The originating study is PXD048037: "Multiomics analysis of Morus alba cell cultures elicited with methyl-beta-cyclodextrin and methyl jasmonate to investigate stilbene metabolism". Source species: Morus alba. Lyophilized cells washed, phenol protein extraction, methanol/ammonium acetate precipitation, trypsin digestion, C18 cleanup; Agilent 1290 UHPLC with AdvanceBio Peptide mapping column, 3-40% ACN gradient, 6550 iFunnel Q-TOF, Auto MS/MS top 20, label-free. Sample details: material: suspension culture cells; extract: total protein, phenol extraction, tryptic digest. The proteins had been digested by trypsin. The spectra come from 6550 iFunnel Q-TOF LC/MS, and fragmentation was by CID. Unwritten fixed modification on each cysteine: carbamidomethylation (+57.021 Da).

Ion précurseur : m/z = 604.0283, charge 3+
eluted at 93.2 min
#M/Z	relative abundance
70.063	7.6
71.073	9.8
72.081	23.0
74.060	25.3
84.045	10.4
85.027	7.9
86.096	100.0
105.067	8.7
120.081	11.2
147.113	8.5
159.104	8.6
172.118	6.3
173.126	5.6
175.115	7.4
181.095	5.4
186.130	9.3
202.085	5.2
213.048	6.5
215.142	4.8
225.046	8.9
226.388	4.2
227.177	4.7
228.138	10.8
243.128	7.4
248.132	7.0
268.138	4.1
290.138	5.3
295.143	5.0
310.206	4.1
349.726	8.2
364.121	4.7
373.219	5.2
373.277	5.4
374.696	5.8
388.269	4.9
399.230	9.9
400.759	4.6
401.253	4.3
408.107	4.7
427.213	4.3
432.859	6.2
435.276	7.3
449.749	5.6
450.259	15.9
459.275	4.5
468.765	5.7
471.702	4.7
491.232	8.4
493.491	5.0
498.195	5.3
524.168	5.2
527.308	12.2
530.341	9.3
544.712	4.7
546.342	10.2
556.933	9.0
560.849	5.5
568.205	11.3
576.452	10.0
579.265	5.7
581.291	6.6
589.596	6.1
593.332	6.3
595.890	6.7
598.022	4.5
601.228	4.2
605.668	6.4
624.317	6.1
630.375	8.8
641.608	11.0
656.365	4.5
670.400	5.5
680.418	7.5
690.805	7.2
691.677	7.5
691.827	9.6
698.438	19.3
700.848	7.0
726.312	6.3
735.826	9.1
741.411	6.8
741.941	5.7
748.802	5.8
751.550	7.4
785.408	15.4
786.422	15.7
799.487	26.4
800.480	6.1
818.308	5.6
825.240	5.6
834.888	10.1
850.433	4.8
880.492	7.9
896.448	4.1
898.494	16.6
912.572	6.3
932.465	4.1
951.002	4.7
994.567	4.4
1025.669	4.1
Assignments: 147.11 y1, 74.06 y1²⁺, 373.28 y3, 698.44 y6, 349.73 y6²⁺, 799.49 y7, 912.57 y8, 1025.67 y9, 228.14 b2, 399.23 b3, 656.37 b6, 785.41 b7, 898.49 b8, 449.75 b8²⁺, 680.42 y6-H2O, 880.49 b8-H2O, 994.57 b9-NH3, 598.02 precursor-H2O³⁺, 427.21 internal-TPVE, 70.06 imm P, 72.08 imm V, 84.05 imm E-H2O, 86.10 imm L/I
Peptide call: INK(carb)GTVEIITPVELIK (65%); else (carb)-INKGTVEIITPVELIK (20%)